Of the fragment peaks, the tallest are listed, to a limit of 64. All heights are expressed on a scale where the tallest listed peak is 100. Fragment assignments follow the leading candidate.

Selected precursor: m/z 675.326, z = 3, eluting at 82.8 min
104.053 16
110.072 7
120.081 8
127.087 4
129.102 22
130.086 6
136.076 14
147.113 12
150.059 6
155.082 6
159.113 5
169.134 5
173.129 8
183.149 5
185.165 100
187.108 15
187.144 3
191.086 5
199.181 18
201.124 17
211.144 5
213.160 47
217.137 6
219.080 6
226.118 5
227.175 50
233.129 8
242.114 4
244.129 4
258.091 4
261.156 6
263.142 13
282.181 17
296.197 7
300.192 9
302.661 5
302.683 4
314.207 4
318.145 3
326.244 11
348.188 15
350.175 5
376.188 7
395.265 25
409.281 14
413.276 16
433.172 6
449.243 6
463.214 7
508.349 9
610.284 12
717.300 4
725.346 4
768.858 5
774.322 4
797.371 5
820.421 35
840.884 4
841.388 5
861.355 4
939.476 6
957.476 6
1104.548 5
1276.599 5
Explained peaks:
147.113 → y1
261.156 → y2
348.188 → y3
463.214 → y4
610.284 → y5
820.421 → y7
957.476 → y8
1104.548 → y9
1276.599 → y11
768.858 → y13^2+
797.371 → y14^2+
840.884 → y15^2+
213.160 → b2
129.102 → y1-H2O
130.086 → y1-NH3
244.129 → y2-NH3
939.476 → y8-H2O
185.165 → a2
127.087 → int. GP-CO
155.082 → int. GP
183.149 → int. PI-CO
191.086 → int. MS-CO
211.144 → int. PI
219.080 → int. MS
242.114 → int. SGP
318.145 → int. GPY
376.188 → int. IFD
433.172 → int. PYGD
717.300 → int. PYGDFH
104.053 → imm. M
110.072 → imm. H
120.081 → imm. F
136.076 → imm. Y
841.388 → y15^2+ isotope
Proposed sequence: VIMSGPYGDFHPIFDSNK
Certainty: secure, 99%
Other contenders: -
Intensity explained: 57%
Bonds covered: 13 of 17
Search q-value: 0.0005
Precursor neutral mass: 2022.956 Da
Order not fixed by the main ion series: V1-I2, P6-Y7, G8-D9, P12-I13

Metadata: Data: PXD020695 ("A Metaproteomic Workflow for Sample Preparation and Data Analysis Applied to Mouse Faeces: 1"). Sample details: organism: mouse gut metagenome; material: faeces. The digest was prepared with trypsin. These are HCD spectra acquired on Q Exactive HF.